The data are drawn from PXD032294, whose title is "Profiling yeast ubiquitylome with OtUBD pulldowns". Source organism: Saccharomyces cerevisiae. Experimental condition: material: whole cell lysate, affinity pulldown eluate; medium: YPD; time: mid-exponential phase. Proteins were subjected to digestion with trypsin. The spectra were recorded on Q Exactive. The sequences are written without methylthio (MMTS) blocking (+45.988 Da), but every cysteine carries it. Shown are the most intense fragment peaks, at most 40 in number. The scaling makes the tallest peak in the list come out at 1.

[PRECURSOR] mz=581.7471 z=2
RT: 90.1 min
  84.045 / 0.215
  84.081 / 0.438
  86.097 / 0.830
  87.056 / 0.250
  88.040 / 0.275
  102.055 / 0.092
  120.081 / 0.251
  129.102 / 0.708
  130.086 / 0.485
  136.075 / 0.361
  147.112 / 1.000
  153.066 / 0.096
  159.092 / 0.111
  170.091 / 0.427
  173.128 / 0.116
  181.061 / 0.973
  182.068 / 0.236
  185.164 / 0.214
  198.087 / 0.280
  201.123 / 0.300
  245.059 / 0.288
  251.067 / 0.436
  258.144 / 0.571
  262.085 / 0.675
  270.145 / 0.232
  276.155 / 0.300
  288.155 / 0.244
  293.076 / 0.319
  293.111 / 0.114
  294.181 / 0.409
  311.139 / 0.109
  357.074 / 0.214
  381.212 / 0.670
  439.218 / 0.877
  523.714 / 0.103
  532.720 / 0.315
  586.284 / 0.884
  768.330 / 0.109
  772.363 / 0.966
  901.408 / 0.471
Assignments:
ion	m/z
y1	147.112
y2	276.155
y3	439.218
y4	586.284
y5	772.363
y6	901.408
b2	262.085
y1-H2O	129.102
y1-NH3	130.086
y2-H2O	258.144
b2-CH4SO	198.087
b2-NH3	245.059
a1	87.056
internal YE	293.111
internal FY	311.139
imm E-H2O	84.045
imm K-NH3	84.081
imm E	102.055
imm F	120.081
imm Y	136.075
imm W	159.092
Possible sequences:
1. NM[Oxidation]EWFYEK - near certain, 99%
Modified residues: oxidation on M2
Formula: C54H71N11O16S
Calculated mass: 1161.4801 Da
Precursor mass error: -0.4 ppm
Share of listed intensity explained: 59%
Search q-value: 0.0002
Source protein: Dicarboxylic amino acid permease (DIP5, P53388)
Residues: 595-602
Neutral mass: 1161.480 Da
Order not fixed by the main ion series: N1-M2